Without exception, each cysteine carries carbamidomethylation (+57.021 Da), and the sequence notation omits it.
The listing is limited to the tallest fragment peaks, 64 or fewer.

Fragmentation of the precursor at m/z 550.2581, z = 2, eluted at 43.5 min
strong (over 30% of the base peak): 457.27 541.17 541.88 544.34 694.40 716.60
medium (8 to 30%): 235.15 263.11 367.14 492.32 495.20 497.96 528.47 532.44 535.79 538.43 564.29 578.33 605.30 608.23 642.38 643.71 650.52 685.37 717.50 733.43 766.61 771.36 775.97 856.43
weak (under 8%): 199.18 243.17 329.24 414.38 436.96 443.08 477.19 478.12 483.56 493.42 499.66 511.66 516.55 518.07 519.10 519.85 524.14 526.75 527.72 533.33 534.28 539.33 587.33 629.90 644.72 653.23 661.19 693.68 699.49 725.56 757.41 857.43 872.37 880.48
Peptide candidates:
1. NTLYLQM[+15.9949]NS (0.99)
Modified residues: oxidation on M7
Formula: C46H74N12O17S
Intensity explained: 23%
Bonds covered: 5 of 8
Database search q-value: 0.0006
Observed mass: 1098.502 Da
Specificity: one end was not made by the enzyme
Order not fixed by the main ion series: N1-L3, N8-S9
What each peak is:
- b2-NH3, 199.18
- b3, 329.24
- y3, 367.14
- y4-H2O, 477.19
- b4, 492.32
- b4 iso1, 493.42
- y4, 495.20
- prec-H2O^2, 541.17
- b5-H2O, 587.33
- b5, 605.30
- y5, 608.23
- b6, 733.43
- y6, 771.36
- b7, 880.48

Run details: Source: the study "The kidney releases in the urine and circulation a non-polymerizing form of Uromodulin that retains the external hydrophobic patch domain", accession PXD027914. The sample derives from Homo sapiens. Sample details: method: Orbitrap Fusion Lumos, trypsin digest, CID. Digestion protease: trypsin. Fragmentation was carried out by CID. MS2 resolution: low (0.5 m/z tolerance).